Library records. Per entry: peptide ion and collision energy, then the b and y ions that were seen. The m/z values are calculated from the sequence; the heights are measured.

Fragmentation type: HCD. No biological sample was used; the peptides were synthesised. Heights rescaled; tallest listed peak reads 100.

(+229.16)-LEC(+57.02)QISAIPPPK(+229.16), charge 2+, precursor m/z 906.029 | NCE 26
343.254(2) b1
376.276(3) y1
472.297(3) b2
473.328(8) y2
570.381(12) y3
632.328(2) b3
667.434(100) y4
760.386(5) b4
780.518(5) y5
851.555(2) y6
873.470(10) b5
938.587(5) y7
960.502(5) b6
1031.539(20) b7
1051.671(1) y8
1144.623(70) b8
1241.676(2) b9

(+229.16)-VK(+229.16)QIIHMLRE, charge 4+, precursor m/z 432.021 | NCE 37
304.162(2) y2
329.239(3) b1
343.176(11) y5^2
343.752(38) b2^2
407.781(100) b3^2
417.246(12) y3
464.323(53) b4^2
520.865(19) b5^2
548.286(35) y4
589.395(2) b6^2
685.345(35) y5
798.429(5) y6
814.555(2) b3
927.639(1) b4

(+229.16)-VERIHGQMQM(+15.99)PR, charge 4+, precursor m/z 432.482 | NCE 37
136.589(4) y2^2
175.119(31) y1
272.172(63) y2
288.847(18) b5^3
307.695(40) b3^2
307.854(9) b6^3
329.239(6) b1
350.540(11) b7^3
364.237(8) b4^2
419.207(22) y3
432.766(36) b5^2
458.281(6) b2
461.277(66) b6^2
525.306(100) b7^2
547.266(16) y4
590.827(18) b8^2
654.856(7) b9^2
678.306(7) y5
727.466(5) b4
921.547(4) b6

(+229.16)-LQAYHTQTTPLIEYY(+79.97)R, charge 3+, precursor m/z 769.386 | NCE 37
175.119(17) y1
343.254(9) b1
418.149(5) y2
421.740(45) b5^2
471.313(23) b2
472.264(46) b6^2
517.241(5) y7^2
536.293(22) b7^2
542.350(65) b3
581.212(22) y3
586.817(7) b8^2
637.341(5) b9^2
705.413(100) b4
710.255(10) y4
742.409(3) b11^2
823.339(21) y5
842.472(18) b5
863.472(1) b13^2
936.423(11) y6
943.520(4) b6
1033.475(68) y7
1071.578(2) b7
1134.523(10) y8
1172.626(1) b8
1235.571(13) y9
1464.677(5) y11